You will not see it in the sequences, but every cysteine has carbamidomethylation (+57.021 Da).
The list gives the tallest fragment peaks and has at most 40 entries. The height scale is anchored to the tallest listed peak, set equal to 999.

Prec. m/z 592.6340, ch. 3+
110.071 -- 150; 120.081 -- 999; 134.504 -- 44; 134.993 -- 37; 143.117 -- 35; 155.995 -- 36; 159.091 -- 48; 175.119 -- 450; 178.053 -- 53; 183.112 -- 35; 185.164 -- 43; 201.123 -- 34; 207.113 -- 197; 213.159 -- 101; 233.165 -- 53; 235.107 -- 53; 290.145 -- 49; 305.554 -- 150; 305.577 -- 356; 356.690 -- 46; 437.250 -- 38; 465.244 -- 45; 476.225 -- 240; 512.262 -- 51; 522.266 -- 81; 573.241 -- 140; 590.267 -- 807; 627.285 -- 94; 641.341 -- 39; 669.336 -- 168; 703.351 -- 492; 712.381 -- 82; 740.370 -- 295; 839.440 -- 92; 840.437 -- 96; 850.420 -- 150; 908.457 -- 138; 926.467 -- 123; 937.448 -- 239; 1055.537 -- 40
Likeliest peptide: LDVHGFAVSFLNWDR [0.98]
Modified residues: none
Calculated monoisotopic mass: 1774.8791 Da
Explained intensity: 82%
Bond coverage: 11 of 14
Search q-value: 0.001
From protein: C-type lectin domain family 3 member A (Clec3a, Q9EPW4)
Neutral mass: 1774.880 Da
Residues the ladder does not order: L1-H4
Peak assignments:
110.071 -- 150 "immonium H"; 120.081 -- 999 "immonium F"; 134.504 -- 44 "?"; 134.993 -- 37 "?"; 143.117 -- 35 "?"; 155.995 -- 36 "?"; 159.091 -- 48 "immonium W"; 175.119 -- 450 "y1"; 178.053 -- 53 "?"; 183.112 -- 35 "?"; 185.164 -- 43 "?"; 201.123 -- 34 "a2"; 207.113 -- 197 "int. SF-CO"; 213.159 -- 101 "?"; 233.165 -- 53 "?"; 235.107 -- 53 "int. SF"; 290.145 -- 49 "y2"; 305.554 -- 150 "?"; 305.577 -- 356 "?"; 356.690 -- 46 "?"; 437.250 -- 38 "a4"; 465.244 -- 45 "b4"; 476.225 -- 240 "y3"; 512.262 -- 51 "?"; 522.266 -- 81 "b5"; 573.241 -- 140 "y4-NH3"; 590.267 -- 807 "y4"; 627.285 -- 94 "?"; 641.341 -- 39 "a6"; 669.336 -- 168 "b6"; 703.351 -- 492 "y5"; 712.381 -- 82 "a7"; 740.370 -- 295 "b7"; 839.440 -- 92 "b8"; 840.437 -- 96 "b8 13C"; 850.420 -- 150 "y6"; 908.457 -- 138 "b9-H2O"; 926.467 -- 123 "b9"; 937.448 -- 239 "y7"; 1055.537 -- 40 "b10-H2O"

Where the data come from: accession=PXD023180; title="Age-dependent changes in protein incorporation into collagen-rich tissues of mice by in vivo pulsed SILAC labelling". Sample source (organism): Mus musculus. Recorded for this sample: treatment: pulsed SILAC heavy lysine diet. The digesting enzyme was trypsin. How were the ions fragmented? By HCD.